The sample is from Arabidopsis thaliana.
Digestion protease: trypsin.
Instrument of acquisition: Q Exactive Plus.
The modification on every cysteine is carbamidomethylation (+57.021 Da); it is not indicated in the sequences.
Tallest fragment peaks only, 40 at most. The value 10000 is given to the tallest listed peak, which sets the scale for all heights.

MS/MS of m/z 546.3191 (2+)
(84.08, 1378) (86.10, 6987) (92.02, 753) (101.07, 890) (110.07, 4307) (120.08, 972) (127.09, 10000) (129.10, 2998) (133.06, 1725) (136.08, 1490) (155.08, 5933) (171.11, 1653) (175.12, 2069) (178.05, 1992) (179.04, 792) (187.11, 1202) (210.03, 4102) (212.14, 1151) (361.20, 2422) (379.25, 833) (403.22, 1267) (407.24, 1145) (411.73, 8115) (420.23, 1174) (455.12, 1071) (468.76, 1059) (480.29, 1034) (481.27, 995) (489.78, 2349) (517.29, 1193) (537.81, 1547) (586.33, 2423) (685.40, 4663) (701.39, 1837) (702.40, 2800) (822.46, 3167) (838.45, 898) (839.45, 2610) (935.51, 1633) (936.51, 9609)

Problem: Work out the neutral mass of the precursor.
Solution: 1090.624 Da, obtained as 2 × (m/z − 1.00728).

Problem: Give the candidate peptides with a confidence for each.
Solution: IGVHVRPLSN 99%

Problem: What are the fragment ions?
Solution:
| m/z | ion |
|---|---|
| 86.10 | imm. L/I |
| 110.07 | imm. H |
| 133.06 | y1 |
| 171.11 | b2 |
| 379.25 | a4 |
| 403.22 | y7-NH3^2 |
| 407.24 | b4 |
| 411.73 | y7^2 |
| 480.29 | b9^2 |
| 481.27 | y9-NH3^2 |
| 489.78 | y9^2 |
| 537.81 | precursor-NH3^2 |
| 586.33 | y5 |
| 685.40 | y6 |
| 822.46 | y7 |

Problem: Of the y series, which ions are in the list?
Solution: y1, y5, y6, y7 and y9.

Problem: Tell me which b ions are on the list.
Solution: b2, b4 and b9.